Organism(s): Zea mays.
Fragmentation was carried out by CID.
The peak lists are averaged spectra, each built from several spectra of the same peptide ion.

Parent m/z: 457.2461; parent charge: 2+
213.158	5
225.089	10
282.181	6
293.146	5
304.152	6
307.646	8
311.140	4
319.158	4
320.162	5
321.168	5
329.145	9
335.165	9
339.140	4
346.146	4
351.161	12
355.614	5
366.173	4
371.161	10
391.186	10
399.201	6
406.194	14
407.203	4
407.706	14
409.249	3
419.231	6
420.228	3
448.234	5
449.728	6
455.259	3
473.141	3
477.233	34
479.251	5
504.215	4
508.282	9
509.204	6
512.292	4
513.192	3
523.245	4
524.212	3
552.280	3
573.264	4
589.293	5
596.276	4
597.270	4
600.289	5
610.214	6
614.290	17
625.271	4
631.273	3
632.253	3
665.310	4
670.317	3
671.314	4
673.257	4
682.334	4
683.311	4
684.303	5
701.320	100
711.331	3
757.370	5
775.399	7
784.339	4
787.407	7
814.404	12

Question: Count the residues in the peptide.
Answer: 9 residues.

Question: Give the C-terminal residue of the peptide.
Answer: The residue is arginine (R).

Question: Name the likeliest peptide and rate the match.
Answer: VLSHASSGR
Estimated probability: 99%

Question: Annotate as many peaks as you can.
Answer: 701.320 is y7; 477.233 is y5; 614.290 is y6; 407.706 is y8 2+; 406.194 is y4; 351.161 is y7 2+; 814.404 is y8; 508.282 is b5; 307.646 is y6 2+; 419.231 is b4-H2O; 399.201 is y8-NH3 2+; 282.181 is b3-H2O; 684.303 is y7-NH3; 448.234 is precursor-H2O 2+; 213.158 is b2; 683.311 is y7-H2O; 682.334 is b7; 407.203 is y4 M+1; 596.276 is y6-H2O; 597.270 is y6-NH3; 319.158 is y3; 420.228 is b4-H2O M+1

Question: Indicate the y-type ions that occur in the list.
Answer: y3, y4, y5, y6, y7 and y8.

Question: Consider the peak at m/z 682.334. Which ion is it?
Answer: m/z 682.334 is labelled b7, which refers to the first 7 residues (VLSHASS), charge 1+.

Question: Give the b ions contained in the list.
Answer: b2, b5 and b7.

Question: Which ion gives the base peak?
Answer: The signal at m/z 701.320 is annotated y7: the last 7 residues (SHASSGR), charge 1+.